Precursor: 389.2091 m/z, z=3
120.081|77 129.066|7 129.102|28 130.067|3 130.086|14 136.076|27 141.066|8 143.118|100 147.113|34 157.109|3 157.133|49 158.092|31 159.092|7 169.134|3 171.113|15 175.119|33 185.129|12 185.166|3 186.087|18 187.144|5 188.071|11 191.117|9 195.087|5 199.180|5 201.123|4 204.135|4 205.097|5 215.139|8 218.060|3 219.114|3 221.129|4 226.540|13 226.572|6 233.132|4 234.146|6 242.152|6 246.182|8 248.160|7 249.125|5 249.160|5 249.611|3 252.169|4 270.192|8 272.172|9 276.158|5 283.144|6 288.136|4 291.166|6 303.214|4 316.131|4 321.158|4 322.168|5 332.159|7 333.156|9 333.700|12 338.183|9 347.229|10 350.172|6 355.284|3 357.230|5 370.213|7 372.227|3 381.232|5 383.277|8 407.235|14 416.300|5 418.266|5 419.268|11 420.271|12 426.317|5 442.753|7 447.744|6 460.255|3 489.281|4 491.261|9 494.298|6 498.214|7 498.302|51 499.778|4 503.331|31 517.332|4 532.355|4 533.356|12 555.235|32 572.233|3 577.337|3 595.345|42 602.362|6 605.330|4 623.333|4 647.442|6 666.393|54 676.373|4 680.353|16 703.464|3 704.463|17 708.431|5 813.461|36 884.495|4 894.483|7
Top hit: RLIDIGC[+57.0215]YR
Match probability: 99%
Chemical formula: C50H84N16O14S | Calculated mass: 1164.6074 Da | Precursor error: -1.6 ppm | Share of listed intensity explained: 18% | Taxon: Fervidobacterium pennivorans | Observed mass: 1164.605 Da
Marked peaks:
  498.30 b4
  175.12 y1
  555.24 y4
  158.09 y1-NH3
  136.08 imm. Y
  338.18 y2
  270.19 b2
  383.28 b3
  498.21 y3
  321.16 y2-NH3
  249.61 y3(2+)
  355.28 a3
  157.11 y1-H2O

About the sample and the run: Species sampled: Fervidobacterium pennivorans DSM 9078. Conditions of this sample: strain: DSM 9078; genome: CP003260. Digestion protease: trypsin. Mass spectrometer used: Orbitrap Exploris 480.